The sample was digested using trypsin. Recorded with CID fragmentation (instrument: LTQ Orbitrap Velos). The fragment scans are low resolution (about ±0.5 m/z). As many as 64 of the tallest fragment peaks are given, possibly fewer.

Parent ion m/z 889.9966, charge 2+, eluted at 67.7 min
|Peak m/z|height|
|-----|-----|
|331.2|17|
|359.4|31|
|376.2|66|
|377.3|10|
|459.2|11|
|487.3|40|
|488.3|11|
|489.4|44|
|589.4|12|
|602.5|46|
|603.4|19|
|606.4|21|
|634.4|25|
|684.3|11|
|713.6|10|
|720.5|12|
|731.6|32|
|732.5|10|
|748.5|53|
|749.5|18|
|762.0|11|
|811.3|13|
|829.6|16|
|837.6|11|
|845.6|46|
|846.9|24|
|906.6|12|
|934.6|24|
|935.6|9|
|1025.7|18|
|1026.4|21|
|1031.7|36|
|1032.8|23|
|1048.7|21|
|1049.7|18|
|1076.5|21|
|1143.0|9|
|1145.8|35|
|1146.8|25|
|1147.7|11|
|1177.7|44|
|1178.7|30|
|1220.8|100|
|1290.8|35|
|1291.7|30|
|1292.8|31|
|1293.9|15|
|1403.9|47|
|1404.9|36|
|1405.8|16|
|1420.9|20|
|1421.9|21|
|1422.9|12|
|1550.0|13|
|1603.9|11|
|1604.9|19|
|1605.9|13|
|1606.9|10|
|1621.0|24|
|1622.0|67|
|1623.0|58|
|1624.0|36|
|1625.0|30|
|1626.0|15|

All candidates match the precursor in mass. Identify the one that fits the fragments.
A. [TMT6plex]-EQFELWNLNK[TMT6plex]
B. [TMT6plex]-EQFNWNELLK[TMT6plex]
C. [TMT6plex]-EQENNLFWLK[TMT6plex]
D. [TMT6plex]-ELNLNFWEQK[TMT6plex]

Option B, [TMT6plex]-EQFNWNELLK[TMT6plex].

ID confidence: 0.99
Assignments:
m/z 359.4: b1
m/z 376.2: y1
m/z 377.3: y1+i
m/z 459.2: a2
m/z 487.3: b2
m/z 488.3: b2+i
m/z 489.4: y2
m/z 602.5: y3
m/z 603.4: y3+i
m/z 606.4: a3
m/z 634.4: b3
m/z 713.6: y4-H2O
m/z 720.5: a4
m/z 731.6: y4
m/z 732.5: y4+i
m/z 748.5: b4
m/z 749.5: b4+i
m/z 845.6: y5
m/z 906.6: a5
m/z 934.6: b5
m/z 935.6: b5+i
m/z 1031.7: y6
m/z 1032.8: y6+i
m/z 1048.7: b6
m/z 1049.7: b6+i
m/z 1145.8: y7
m/z 1146.8: y7+i
m/z 1177.7: b7
m/z 1178.7: b7+i
m/z 1290.8: b8
m/z 1291.7: b8+i
m/z 1292.8: y8
m/z 1293.9: y8+i
m/z 1403.9: b9
m/z 1404.9: b9+i
m/z 1420.9: y9
m/z 1421.9: y9+i